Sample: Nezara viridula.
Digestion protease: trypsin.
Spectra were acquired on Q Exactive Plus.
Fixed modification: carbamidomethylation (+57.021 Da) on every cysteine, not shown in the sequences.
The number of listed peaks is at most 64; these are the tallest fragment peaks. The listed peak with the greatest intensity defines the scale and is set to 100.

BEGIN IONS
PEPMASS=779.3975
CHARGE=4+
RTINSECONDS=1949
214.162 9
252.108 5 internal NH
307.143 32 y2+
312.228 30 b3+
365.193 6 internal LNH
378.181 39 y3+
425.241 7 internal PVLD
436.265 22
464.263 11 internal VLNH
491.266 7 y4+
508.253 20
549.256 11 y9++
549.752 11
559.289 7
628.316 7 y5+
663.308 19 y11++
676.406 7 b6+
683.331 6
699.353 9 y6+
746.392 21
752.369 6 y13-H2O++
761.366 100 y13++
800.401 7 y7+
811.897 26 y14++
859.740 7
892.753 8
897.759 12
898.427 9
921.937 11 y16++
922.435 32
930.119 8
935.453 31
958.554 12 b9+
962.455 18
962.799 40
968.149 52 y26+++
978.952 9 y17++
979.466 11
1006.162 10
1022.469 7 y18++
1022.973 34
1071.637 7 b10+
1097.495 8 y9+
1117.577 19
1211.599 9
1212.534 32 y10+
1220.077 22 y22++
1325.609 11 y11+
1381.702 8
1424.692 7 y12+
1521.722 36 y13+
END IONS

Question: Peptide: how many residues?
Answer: 28 residues long.

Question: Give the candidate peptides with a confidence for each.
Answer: VIVLNHPGQISNGYTPVLDCHTAHIACK, probability 99%

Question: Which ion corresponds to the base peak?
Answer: The peak at m/z 761.366 belongs to y13++, i.e. the last 13 residues (PVLDCHTAHIACK), charge 2+.

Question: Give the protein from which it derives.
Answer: Elongation factor 1-alpha (NEZAVI_LOCUS14427, A0A9P0HRN9), residues 344 to 371.

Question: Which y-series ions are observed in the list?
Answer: y2, y3, y4, y5, y6, y7, y9, y10, y11, y12, y13, y14, y16, y17, y18, y22 and y26.